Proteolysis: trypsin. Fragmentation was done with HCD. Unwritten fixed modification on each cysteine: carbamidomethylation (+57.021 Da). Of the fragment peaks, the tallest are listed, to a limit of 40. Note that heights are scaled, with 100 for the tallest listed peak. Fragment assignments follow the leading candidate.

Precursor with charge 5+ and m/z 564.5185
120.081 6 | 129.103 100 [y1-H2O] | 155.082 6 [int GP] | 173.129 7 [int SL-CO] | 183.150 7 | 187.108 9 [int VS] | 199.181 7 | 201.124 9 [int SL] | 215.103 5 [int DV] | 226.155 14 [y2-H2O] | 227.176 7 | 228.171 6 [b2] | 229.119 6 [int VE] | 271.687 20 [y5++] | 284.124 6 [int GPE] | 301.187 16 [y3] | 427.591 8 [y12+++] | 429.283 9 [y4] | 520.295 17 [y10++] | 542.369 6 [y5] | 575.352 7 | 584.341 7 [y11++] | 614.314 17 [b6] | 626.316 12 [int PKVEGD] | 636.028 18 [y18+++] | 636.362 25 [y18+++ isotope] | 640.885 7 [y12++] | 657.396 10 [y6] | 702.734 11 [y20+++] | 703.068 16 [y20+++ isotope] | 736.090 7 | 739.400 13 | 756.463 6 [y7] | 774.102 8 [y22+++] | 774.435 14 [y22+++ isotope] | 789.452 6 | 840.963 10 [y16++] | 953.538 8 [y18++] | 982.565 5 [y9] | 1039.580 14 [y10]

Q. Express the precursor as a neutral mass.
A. From (m/z − 1.00728) × 5 we get 2817.556 Da.

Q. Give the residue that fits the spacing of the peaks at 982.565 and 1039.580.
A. Delta = 57.015; match: glycine (G) (residue mass 57.021).

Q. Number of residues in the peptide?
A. 27 amino acid residues.

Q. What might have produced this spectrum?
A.
1. VKGDVDVSLPKVEGDLKGPEVDIKGPK (confident, 99%)

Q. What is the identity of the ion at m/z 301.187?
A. The signal at m/z 301.187 is annotated y3: the last 3 residues (GPK), charge 1+.

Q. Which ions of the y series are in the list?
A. y3, y4, y5, y6, y7, y9, y10, y11, y12, y16, y18, y20 and y22.

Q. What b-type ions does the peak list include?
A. b2 and b6.